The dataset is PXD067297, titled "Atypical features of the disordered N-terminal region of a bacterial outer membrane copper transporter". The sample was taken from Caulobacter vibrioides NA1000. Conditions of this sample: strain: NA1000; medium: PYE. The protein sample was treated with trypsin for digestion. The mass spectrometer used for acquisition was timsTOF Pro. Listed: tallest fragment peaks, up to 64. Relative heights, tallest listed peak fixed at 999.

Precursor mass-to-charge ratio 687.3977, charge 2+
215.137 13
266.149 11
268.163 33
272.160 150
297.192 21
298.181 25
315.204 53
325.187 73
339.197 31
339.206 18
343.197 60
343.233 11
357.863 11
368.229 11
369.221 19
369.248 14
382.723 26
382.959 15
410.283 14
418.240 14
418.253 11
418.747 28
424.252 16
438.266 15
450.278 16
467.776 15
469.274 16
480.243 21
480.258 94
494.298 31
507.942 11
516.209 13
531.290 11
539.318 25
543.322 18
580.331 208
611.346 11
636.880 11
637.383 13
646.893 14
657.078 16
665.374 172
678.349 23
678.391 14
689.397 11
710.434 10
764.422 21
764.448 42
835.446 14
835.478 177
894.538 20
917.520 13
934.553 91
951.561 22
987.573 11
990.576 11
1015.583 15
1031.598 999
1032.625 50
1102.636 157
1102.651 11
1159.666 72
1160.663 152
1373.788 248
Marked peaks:
y4: 480.258
y5 +K[Carbamidomethyl]: 665.374
y6 +V: 764.448
y6++: 382.723
y7 +A: 835.478
y7++: 418.240
y8 +V: 934.553
y8++: 467.776
y9 +P: 1031.598
y10 +A: 1102.636
y11 +G: 1159.666
y11++: 580.331
y12++ +L: 636.880
b2 +TL: 215.137
b3 +G: 272.160
b4 +A: 343.197
b6 +PV: 539.318
b9 +AVK[Carbamidomethyl]: 894.538
b10 +G: 951.561
y8-NH3: 917.520
b4-H2O: 325.187
a4: 315.204
parent-H2O++: 678.391
parent: 1373.788
int(APV): 268.163
y12++ isotope: 637.383
Ranked matches: {"TLGAPVAVK[Carbamidomethyl]GFTR": "probable, 90%"}
PTMs: carbamidomethylation on K9
Elemental formula: C62H104N18O17
Precursor error: -1.3 ppm
Matched intensity: 78%
Bonds covered: 10 of 12
Protein: Elongation factor Ts (tsf, B8GWS2)
Protein's organism: Caulobacter vibrioides
Residues the ladder does not order: F11-R13